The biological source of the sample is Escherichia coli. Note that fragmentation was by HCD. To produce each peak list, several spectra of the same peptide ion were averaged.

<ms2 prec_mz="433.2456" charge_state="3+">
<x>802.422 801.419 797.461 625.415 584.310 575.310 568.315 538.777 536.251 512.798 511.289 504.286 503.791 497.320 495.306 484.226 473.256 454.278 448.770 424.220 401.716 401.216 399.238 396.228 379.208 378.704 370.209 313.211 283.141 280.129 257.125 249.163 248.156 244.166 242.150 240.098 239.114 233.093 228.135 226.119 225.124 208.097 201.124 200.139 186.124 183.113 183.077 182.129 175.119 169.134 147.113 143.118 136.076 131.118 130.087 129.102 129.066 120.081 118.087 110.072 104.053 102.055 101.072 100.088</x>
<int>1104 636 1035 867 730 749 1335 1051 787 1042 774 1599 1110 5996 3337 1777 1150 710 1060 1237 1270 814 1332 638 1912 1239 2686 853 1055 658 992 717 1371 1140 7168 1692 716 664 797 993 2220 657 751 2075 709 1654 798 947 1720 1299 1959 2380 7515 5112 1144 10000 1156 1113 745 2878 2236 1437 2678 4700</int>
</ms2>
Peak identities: 147.113 [y1 +K], 244.166 [y2 +P], 497.320 [y4 +PR], 249.163 [y4 2+], 625.415 [y5 +K], 313.211 [y5 2+], 797.461 [y7 +GD], 399.238 [y7 2+], 242.150 [b2 +LQ], 370.209 [b3 +Q], 801.419 [b7], 129.102 [y1-H2O], 130.087 [y1-NH3], 584.310 [y10-NH3 2+], 225.124 [b2-NH3], 101.072 [Q immonium]
Candidate sequences:
- LQQV[Dioxidation]GDKPRPK [secure, 99%]
Mods: dioxidation on V4; Elemental formula: C55H96N18O18; Monoisotopic mass: 1296.7150 Da; From protein: Transcription termination/antitermination protein NusG (nusG, P0AFG0); Protein positions: 115-125; Order not fixed by the main ion series: L1-Q2, G5-D6, P8-R9